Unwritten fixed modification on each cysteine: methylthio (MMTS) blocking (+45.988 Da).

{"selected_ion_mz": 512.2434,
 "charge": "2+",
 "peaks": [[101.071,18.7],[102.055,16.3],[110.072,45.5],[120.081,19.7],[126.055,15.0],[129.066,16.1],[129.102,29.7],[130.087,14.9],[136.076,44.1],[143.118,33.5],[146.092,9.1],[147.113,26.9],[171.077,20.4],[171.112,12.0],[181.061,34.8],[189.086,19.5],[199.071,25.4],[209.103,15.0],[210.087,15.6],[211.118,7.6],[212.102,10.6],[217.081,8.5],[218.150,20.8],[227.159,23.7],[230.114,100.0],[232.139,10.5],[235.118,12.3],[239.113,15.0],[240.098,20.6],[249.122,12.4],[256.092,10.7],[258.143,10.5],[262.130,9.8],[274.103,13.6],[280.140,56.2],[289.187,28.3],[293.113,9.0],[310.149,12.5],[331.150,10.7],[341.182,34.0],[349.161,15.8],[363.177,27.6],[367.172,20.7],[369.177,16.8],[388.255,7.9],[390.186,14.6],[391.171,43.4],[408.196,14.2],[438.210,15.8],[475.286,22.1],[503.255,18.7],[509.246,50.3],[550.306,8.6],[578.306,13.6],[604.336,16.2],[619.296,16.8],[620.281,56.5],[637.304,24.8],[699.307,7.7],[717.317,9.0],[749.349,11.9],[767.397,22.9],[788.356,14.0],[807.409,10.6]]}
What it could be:
#1 ESGLQAAHPN | fairly confident, 90%
Modified residues: none | Monoisotopic mass: 1022.4781 Da | Error: -5.7 ppm | Explained intensity: 42% | Bond coverage: 7 of 9 | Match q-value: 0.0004 | Source protein: Tubulin--tyrosine ligase-like protein 12 (TTLL12, Q14166) | Position in protein: 106-115 | Taxon: Homo sapiens | Neutral mass: 1022.472 Da | Termini: one end was not made by the enzyme | Order taken from the database: E1-S2, P9-N10
Peak labels: 230.114 is y2 | 367.172 is y3 | 438.210 is y4 | 509.246 is y5 | 637.304 is y6 | 807.409 is y8 | 217.081 is b2 | 274.103 is b3 | 212.102 is y2-18 | 349.161 is y3-18 | 620.281 is y6-17 | 199.071 is b2-18 | 256.092 is b3-18 | 369.177 is b4-18 | 102.055 is a1 | 189.086 is a2 | 258.143 is internal SGL | 280.140 is internal AAH | 408.196 is internal QAAH | 101.071 is imm(Q) | 110.072 is imm(H)

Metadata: Sample from Homo sapiens. Sample details: strain: HEK293T; material: whole-cell lysate; extract: none (whole-cell digest); pool: Control-PEROXO and HA-PEROXO cells combined, high pH fractionated. The peptides result from digestion with trypsin. Data acquired on Q Exactive HF-X.